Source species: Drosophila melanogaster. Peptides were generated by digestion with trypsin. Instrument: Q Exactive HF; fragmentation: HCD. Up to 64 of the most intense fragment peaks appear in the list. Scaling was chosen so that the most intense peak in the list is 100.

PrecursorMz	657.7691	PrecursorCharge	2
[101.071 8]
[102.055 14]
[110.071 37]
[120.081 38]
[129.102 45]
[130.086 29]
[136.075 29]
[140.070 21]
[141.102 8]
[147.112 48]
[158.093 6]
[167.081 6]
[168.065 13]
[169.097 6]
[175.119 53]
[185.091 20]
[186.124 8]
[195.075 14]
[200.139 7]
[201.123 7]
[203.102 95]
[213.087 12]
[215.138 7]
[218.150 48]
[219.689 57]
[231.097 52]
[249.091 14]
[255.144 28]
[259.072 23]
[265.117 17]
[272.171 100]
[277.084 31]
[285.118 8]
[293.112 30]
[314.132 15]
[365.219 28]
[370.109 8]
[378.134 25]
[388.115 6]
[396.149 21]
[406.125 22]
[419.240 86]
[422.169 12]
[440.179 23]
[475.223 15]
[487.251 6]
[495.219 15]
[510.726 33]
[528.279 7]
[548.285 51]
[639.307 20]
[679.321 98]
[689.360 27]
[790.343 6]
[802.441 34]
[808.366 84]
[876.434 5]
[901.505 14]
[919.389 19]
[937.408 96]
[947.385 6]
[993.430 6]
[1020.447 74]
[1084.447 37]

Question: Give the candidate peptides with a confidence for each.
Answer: {"TEM(ox)EEMEFPR": "99%"}

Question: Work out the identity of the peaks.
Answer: y1 at 175.12; y2 at 272.17; y3 at 419.24; y4 at 548.29; y5 at 679.32; y6 at 808.37; y7 at 937.41; y8 at 1084.45; b2 at 231.10; b3 at 378.13; y1-NH3 at 158.09; y2-NH3 at 255.14; y7-H2O at 919.39; y8-CH4SO at 1020.45; b2-H2O at 213.09; b3-CH4SO at 314.13; a2 at 203.10; int. EM(ox)-CO at 249.09; int. EM(ox) at 277.08; int. EM(ox)E-H2O at 388.12; int. EM(ox)E at 406.13; Imm-E at 102.06; Imm-F at 120.08

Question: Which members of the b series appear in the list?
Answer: b2 and b3.